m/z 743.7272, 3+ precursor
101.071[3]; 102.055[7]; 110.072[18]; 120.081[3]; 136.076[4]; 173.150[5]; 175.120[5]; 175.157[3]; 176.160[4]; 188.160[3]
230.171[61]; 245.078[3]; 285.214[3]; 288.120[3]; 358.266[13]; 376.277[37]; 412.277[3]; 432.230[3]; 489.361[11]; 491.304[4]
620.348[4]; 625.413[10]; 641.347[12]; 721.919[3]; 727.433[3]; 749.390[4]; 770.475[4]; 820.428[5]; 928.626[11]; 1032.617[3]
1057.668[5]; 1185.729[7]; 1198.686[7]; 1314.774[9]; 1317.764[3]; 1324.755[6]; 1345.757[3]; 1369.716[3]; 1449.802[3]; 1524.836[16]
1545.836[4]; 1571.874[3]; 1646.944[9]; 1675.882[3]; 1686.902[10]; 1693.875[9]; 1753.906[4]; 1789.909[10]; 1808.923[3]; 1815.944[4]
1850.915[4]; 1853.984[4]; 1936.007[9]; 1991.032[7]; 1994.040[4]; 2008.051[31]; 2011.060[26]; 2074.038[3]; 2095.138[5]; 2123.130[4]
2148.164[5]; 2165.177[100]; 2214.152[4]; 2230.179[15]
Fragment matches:
- 376.277: y1 +K(tmt)
- 491.304: y2 +D
- 620.348: y3 +E
- 749.390: y4 +E
- 820.428: y5 +A
- 1324.755: y7 +K(tmt)F
- 1524.836: y9 +AE
- 1753.906: y11 +ND
- 358.266: y1-H2O
- 412.277: b2-CH4SO
- 641.347: b4-CH4SO
- 1198.686: b7-CH4SO
- 1345.757: b8-CH4SO
- 1545.836: b10-CH4SO
- 1789.909: b12-CH4SO
- 102.055: E immonium
- 120.081: F immonium
- 230.171: tag ion
Likeliest peptide: (tmt)-M(ox)VNDAEK(tmt)FAEEDK(tmt)
Confidence: high, 90%
Modified residues: a TMT 6/10/11-plex tag on the N-terminus, oxidation on M1, a TMT 6/10/11-plex tag on K7 and a TMT 6/10/11-plex tag on K13; Molecular formula: C88[13C]12H160N19[15N]3O32S; Monoisotopic mass: 2228.1603 Da; Precursor mass error: -0.3 ppm; Share of listed intensity explained: 34%; Bonds covered: 8 of 12; Protein's organism: Homo sapiens; Stretches of unproven order: M1-V2, N3-D4, A5-E6, K7-F8

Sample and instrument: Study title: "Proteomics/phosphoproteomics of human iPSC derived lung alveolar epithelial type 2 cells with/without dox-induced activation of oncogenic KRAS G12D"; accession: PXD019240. Taxon: Homo sapiens. Enzyme used for proteolysis: trypsin. Instrument: Q Exactive HF-X. Charge deconvolution was applied to those fragments whose charge was readable.